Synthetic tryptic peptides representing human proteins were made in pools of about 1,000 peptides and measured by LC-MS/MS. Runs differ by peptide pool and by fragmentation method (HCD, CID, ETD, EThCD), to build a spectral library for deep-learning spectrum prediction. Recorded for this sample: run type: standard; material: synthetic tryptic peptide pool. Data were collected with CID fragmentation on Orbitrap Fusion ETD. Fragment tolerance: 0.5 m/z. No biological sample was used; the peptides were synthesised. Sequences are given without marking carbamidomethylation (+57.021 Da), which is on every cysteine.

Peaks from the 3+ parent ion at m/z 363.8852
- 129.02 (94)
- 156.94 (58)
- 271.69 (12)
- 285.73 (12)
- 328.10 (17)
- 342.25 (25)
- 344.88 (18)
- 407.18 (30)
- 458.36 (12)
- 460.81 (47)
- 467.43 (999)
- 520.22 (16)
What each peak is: 467.43 -> y(8)++, 129.02 -> a(2) or y(1)-H2O, 156.94 -> b(2), 407.18 -> y(3)
Possible identities: {"GVGREALFLK": "strong, 90%"}
Modified residues: none
Molecular formula: C50H84N14O13
Intensity explained: 88%
Precursor neutral mass: 1088.634 Da
Order taken from the database: G1-V2, G3-L7, F8-K10